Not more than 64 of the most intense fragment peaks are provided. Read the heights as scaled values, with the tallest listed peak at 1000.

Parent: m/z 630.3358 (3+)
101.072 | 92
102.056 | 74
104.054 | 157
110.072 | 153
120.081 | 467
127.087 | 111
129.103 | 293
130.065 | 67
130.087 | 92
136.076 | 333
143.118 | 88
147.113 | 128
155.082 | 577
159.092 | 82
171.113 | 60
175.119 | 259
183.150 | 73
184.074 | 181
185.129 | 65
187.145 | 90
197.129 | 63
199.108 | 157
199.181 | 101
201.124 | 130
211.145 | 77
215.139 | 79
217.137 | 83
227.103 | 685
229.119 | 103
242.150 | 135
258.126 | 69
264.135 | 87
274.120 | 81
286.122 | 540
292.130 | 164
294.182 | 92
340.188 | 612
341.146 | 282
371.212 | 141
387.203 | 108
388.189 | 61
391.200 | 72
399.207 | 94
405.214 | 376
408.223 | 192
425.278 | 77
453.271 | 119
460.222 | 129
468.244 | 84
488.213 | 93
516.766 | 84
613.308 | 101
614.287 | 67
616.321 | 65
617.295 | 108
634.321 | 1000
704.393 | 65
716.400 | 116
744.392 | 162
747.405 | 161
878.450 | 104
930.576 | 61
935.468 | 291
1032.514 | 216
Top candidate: QYLPELIPGMLPENFK, probability 99%
Matched intensity: 77%
Backbone bonds with an ion: 11 of 15
Observed mass: 1887.986 Da
Order not fixed by the main ion series: Q1-Y2, P4-L6, P12-E13
Ion assignments: y1+ = 147.113, y2+ = 294.182, y3+ = 408.223, y5+ = 634.321, y6+ = 747.405, y7+ = 878.450, y8+ = 935.468, y9+ = 1032.514, y9++ = 516.766, b2+ = 292.130, b3+ = 405.214, b6+ = 744.392, y1-H2O+ = 129.103, y1-NH3+ = 130.087, y3-NH3+ = 391.200, y5-NH3+ = 617.295, b2-H2O+ = 274.120, b3-H2O+ = 387.203, b3-NH3+ = 388.189, b5-NH3+ = 614.287, a1+ = 101.072, a2+ = 264.135, a6+ = 716.400, PG-CO internal = 127.087, PG internal = 155.082, LP-CO internal = 183.150, PE-CO internal = 199.108, LP internal = 211.145, PE internal = 227.103, PGM internal = 286.122, LPE internal = 340.188, PEN internal = 341.146, IPGM internal = 399.207, LPEL internal = 453.271, PENF internal = 488.213, imm E = 102.056, imm M = 104.054, imm F = 120.081, imm Y = 136.076

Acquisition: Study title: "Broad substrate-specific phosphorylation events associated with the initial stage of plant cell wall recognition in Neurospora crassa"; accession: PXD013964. Sample organism: Neurospora crassa. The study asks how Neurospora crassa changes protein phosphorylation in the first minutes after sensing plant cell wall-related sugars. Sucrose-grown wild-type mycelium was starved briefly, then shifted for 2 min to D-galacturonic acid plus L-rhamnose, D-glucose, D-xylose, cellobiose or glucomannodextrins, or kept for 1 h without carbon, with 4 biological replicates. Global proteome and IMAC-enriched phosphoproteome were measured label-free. Conditions of this sample: strain: FGSC 2489; genotype: wild type; medium: Vogel's salts, pre-grown on 2% sucrose; treatment: cellobiose; dose: 0.5%; time: 2 minute. Enzymatic digestion was performed using trypsin. MS instrument: Q Exactive.